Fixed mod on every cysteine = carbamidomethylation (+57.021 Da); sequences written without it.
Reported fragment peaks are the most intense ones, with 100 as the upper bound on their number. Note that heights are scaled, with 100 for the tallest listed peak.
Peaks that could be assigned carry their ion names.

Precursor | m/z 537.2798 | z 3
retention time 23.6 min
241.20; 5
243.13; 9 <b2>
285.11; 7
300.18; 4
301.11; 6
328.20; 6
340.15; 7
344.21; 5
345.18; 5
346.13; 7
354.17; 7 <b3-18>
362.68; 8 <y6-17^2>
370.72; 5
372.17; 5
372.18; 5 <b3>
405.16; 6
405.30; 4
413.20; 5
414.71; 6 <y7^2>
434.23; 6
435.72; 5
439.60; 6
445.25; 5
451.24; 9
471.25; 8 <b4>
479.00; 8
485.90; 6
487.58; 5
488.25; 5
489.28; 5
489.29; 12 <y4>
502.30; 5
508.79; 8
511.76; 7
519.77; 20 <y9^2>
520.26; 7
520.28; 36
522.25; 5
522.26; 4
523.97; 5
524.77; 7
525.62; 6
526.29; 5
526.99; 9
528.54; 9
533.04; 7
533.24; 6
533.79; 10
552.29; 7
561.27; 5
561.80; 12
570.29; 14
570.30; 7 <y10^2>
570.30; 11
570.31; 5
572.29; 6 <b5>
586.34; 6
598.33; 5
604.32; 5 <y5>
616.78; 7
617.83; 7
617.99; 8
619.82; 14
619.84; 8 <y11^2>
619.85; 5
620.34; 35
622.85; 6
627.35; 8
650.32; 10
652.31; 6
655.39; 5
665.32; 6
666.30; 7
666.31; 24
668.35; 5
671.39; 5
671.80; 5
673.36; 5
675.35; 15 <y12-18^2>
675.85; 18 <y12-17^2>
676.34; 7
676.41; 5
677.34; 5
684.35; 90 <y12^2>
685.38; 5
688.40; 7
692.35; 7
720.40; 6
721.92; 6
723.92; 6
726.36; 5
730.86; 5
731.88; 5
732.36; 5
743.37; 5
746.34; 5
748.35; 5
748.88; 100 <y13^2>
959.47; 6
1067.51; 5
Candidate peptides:
1. IEEVTPISHDGTRR, probability 0.99
Modifications: none; Elemental formula: C67H112N22O24; Mass error: -2.7 ppm; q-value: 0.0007; Taxon: Candidatus Lokiarchaeum

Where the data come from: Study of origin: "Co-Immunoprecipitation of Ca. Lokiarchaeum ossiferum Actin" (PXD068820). Material from Candidatus Lokiarchaeum ossiferum was analysed. The sample: material: formaldehyde-crosslinked cell lysate; treatment: anti-Lokiactin antibody pull-down; extract: immunoprecipitation, on-bead digest. The digest was prepared with trypsin. Run on timsTOF HT.